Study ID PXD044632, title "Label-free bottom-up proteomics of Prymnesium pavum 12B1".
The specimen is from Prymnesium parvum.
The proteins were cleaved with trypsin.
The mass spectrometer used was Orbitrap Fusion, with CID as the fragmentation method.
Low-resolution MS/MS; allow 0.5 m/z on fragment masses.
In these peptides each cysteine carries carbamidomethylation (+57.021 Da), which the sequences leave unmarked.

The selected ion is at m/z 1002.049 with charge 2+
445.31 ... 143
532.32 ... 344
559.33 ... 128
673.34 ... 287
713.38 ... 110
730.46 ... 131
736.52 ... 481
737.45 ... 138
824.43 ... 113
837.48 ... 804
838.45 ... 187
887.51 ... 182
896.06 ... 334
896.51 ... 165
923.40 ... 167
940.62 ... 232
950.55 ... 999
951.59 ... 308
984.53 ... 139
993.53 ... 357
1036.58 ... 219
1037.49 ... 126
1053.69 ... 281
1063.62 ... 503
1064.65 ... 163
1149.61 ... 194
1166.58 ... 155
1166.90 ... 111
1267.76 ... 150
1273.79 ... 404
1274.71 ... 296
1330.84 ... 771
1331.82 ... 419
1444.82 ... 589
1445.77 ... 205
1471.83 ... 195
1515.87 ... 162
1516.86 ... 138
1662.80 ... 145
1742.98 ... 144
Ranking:
* VIQM[Oxidation]ANGPIILTGFSALNK	0.99
PTMs: oxidation on M4 | Formula: C90H151N23O26S | Monoisotopic mass: 2002.0921 Da | Source protein: Acetyl-CoA carboxylase (AB1Y20_014521, A0AB34IBJ9) | Neutral mass: 2002.083 Da | Order not fixed by the main ion series: V1-I2, P8-I9, G13-F14, A16-L17, N18-K19
Assignments:
445.31 ... 143 "y4"
532.32 ... 344 "y5"
559.33 ... 128 "b5"
673.34 ... 287 "b6"
713.38 ... 110 "b7-NH3"
730.46 ... 131 "b7"
736.52 ... 481 "y7"
737.45 ... 138 "y7 iso1"
824.43 ... 113 "?"
837.48 ... 804 "y8"
838.45 ... 187 "y8 iso1"
887.51 ... 182 "?"
896.06 ... 334 "y17++"
896.51 ... 165 "?"
923.40 ... 167 "b9-NH3"
940.62 ... 232 "b9"
950.55 ... 999 "y9"
951.59 ... 308 "y9 iso1"
984.53 ... 139 "?"
993.53 ... 357 "?"
1036.58 ... 219 "b10-NH3"
1037.49 ... 126 "b10-NH3 iso1"
1053.69 ... 281 "b10"
1063.62 ... 503 "y10"
1064.65 ... 163 "y10 iso1"
1149.61 ... 194 "b11-NH3"
1166.58 ... 155 "b11"
1166.90 ... 111 "?"
1267.76 ... 150 "b12"
1273.79 ... 404 "y12"
1274.71 ... 296 "y12 iso1"
1330.84 ... 771 "y13"
1331.82 ... 419 "y13 iso1"
1444.82 ... 589 "y14"
1445.77 ... 205 "y14 iso1"
1471.83 ... 195 "b14"
1515.87 ... 162 "y15"
1516.86 ... 138 "y15 iso1"
1662.80 ... 145 "y16"
1742.98 ... 144 "b17"